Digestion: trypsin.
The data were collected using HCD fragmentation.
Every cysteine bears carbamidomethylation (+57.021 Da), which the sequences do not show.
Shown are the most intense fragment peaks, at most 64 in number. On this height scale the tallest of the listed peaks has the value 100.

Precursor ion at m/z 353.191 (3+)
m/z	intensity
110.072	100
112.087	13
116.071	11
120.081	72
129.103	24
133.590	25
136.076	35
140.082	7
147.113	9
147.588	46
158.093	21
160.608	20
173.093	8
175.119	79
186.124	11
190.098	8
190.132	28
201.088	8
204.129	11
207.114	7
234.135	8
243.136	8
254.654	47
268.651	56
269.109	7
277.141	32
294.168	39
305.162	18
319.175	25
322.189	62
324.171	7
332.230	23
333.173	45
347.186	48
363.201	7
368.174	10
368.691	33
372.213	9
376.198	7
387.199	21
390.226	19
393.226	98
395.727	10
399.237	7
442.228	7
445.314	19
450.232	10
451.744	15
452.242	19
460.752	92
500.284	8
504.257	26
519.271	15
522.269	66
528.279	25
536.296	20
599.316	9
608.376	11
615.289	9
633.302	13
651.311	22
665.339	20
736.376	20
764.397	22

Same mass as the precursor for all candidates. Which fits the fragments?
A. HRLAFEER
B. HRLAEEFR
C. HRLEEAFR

Chosen: C (HRLEEAFR). b and y ions matched to peaks: 8 for A, 11 for B and 17 for C.

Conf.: very high
Interpreted peaks:
ion	m/z
y1	175.119
y2	322.189
y3	393.226
y4	522.269
y5	651.311
y6	764.397
y7++	460.752
b2	294.168
b2++	147.588
b3++	204.129
b4	536.296
b4++	268.651
b5	665.339
b5++	333.173
b6	736.376
b6++	368.691
b7++	442.228
y1-NH3	158.093
y2-NH3	305.162
y3-NH3	376.198
y4-H2O	504.257
y5-H2O	633.302
y7-H2O++	451.744
y7-NH3++	452.242
b2-NH3	277.141
b3-NH3	390.226
b4-NH3	519.271
b5-H2O++	324.171
p-H2O+++	347.186
internal EA-CO	173.093
internal EA	201.088
internal LE	243.136
internal RLE	399.237
internal RLEE	528.279
H immonium	110.072
R-NH3 immonium	112.087
F immonium	120.081